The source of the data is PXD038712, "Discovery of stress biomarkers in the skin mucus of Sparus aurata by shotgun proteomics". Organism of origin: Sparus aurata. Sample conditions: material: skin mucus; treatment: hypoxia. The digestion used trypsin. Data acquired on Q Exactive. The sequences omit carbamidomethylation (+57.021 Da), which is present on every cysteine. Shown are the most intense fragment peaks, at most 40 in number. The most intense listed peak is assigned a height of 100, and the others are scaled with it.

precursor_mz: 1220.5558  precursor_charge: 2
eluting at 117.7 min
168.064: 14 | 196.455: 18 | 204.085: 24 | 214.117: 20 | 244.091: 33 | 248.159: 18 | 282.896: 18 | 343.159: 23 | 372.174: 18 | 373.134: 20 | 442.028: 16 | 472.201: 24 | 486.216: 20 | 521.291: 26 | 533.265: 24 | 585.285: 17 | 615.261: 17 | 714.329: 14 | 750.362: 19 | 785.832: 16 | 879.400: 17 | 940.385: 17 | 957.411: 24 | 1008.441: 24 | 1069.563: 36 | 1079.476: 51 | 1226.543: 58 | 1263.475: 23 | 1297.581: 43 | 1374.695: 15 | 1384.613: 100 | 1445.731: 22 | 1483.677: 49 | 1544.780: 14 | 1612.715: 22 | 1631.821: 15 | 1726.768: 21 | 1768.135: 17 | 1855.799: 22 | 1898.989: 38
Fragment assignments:
m/z 248.159: y2 +TK
m/z 521.291: y5 +SSV
m/z 750.362: y7 +ND
m/z 879.400: y8 +E
m/z 1008.441: y9 +E
m/z 1079.476: y10 +A
m/z 1226.543: y11 +F
m/z 1297.581: y12 +A
m/z 1384.613: y13 +S
m/z 1483.677: y14 +V
m/z 1612.715: y15 +E
m/z 1726.768: y16 +N
m/z 1855.799: y17 +E
m/z 214.117: b2 +VN
m/z 343.159: b3 +E
m/z 472.201: b4 +E
m/z 585.285: b5 +L
m/z 714.329: b6 +E
m/z 957.411: b8 +NE
m/z 940.385: b8-NH3
m/z 244.091: int. NE
m/z 372.174: int. EEL
m/z 373.134: int. NEE
m/z 486.216: int. NEEL
Assignment: VNEELENEVSAFAEENDSSVTK
ID confidence: 99%
Next best: none in contention
Mods: none
Precursor error: +1.9 ppm
Matched intensity: 68%
Backbone bonds with an ion: 16 of 21
Source protein: Trichohyalin-like (LOC115580185, A0A671TIU8)
Position in protein: 586-607
Neutral mass: 2439.097 Da